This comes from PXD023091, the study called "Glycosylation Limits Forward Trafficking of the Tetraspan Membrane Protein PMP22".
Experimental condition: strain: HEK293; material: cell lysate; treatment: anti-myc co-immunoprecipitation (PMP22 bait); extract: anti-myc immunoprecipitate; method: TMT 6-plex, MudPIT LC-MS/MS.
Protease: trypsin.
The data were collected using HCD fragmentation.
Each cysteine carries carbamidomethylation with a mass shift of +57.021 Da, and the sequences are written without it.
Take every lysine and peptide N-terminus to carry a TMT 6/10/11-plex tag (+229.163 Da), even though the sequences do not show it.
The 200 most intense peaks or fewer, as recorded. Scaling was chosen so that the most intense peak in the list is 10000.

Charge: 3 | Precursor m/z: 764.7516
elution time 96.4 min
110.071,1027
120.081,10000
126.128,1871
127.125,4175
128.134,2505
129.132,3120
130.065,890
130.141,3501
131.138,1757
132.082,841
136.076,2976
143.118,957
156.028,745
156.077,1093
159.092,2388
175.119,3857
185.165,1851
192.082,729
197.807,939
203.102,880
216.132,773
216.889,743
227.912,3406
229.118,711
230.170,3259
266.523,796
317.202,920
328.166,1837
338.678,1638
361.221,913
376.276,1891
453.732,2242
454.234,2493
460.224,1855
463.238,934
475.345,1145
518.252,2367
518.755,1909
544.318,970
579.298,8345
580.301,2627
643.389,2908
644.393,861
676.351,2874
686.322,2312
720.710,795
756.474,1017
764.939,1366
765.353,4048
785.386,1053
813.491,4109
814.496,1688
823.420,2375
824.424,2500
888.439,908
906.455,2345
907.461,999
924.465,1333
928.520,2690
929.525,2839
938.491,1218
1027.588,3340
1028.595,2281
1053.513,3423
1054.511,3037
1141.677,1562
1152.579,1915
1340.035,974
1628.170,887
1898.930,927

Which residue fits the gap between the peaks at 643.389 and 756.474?
Observed difference: 113.085. Matching residue: leucine or isoleucine (L/I). Residue mass: 113.084.

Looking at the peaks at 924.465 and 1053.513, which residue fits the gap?
A difference of 129.048 is observed; it matches glutamate (E), residue mass 129.043.

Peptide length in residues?
The peptide is 19 residues long.

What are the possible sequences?
SFDPFTEVIVDGIVANALR (99%)

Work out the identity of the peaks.
175.119 -> y1 +R, 544.318 -> y5, 643.389 -> y6 +V, 756.474 -> y7 +I, 813.491 -> y8 +G, 928.520 -> y9 +D, 1027.588 -> y10 +V, 317.202 -> b1 +S, 579.298 -> b3 +FD, 676.351 -> b4 +P, 823.420 -> b5 +F, 924.465 -> b6 +T, 1053.513 -> b7 +E, 1152.579 -> b8 +V, 906.455 -> b6-H2O, 229.118 -> internal EV, 120.081 -> immonium F, 230.170 -> intact tag, 126.128 -> reporter ion, 127.125 -> reporter ion, 128.134 -> reporter ion, 129.132 -> reporter ion, 130.141 -> reporter ion, 131.138 -> reporter ion, 580.301 -> b3 M+1, 644.393 -> y6 M+1, 814.496 -> y8 M+1, 824.424 -> b5 M+1, 907.461 -> b6-H2O M+1, 929.525 -> y9 M+1, 1028.595 -> y10 M+1, 1054.511 -> b7 M+1